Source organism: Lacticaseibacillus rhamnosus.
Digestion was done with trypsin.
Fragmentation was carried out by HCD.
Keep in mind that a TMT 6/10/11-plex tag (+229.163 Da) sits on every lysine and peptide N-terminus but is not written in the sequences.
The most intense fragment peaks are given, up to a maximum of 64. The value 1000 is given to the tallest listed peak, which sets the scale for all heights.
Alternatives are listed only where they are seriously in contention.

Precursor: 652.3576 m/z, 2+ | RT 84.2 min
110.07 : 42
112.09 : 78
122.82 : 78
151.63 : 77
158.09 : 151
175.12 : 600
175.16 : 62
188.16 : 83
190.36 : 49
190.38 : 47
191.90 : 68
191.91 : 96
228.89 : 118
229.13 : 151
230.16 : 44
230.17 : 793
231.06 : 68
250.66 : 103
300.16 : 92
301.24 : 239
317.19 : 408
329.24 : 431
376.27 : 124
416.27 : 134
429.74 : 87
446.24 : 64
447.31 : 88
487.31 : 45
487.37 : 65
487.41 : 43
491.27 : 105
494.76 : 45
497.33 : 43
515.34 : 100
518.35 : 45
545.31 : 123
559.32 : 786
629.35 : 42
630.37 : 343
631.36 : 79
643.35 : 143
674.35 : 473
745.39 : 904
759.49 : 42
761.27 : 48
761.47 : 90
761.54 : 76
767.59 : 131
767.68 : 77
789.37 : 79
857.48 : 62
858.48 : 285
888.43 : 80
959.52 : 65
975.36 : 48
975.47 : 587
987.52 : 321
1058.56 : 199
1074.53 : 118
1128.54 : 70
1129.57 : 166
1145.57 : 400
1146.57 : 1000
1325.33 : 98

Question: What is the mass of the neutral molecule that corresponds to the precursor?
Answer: Applying (m/z − 1.00728) × 2 yields 1302.701 Da.

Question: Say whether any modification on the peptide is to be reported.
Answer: Nope.

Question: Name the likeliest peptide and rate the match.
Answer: VSVDDLEAAR, probability 99%

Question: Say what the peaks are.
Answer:
* 112.09 = Imm-R-NH3
* 158.09 = y1-NH3
* 175.12 = y1
* 229.13 = y2-NH3
* 230.17 = tag ion
* 231.06 = DD internal
* 300.16 = y3-NH3
* 301.24 = a1
* 317.19 = y3
* 329.24 = b1
* 416.27 = b2
* 446.24 = y4
* 497.33 = b3-H2O
* 515.34 = b3
* 559.32 = y5
* 630.37 = b4
* 643.35 = prec-H2O²⁺
* 674.35 = y6
* 745.39 = b5
* 789.37 = y7
* 858.48 = b6
* 959.52 = a7
* 975.47 = y9
* 987.52 = b7
* 1058.56 = b8

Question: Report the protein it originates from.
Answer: Aminotransferase (CYJ91_01815, A0AAP8J167), residues 150 to 159 (other genes whose proteins hold it: 1).